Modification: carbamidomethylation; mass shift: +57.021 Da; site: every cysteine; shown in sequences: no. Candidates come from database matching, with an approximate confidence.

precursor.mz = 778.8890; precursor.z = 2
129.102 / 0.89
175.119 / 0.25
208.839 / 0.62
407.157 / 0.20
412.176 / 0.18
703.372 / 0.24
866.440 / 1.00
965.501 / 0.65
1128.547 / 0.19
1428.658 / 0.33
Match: KGENYVYINEATR
Posterior probability: 0.99
Calculated mass: 1555.7631 Da
Explained intensity: 67%
Bonds covered: 6 of 12
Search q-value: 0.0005
Protein match: Epiplakin (EPPK1, P58107)
Position in protein: 1762-1774
Observed mass: 1555.763 Da
Fragment annotation:
ion	m/z
y7	866.440
y8	965.501
y12	1428.658
y1	175.119
y6	703.372
int. ENY	407.157
y9	1128.547
b4-NH3	412.176

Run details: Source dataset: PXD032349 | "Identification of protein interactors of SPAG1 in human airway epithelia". The sample under study is from Homo sapiens. The peptides result from digestion with trypsin. The spectra come from Q Exactive HF, and fragmentation was by HCD.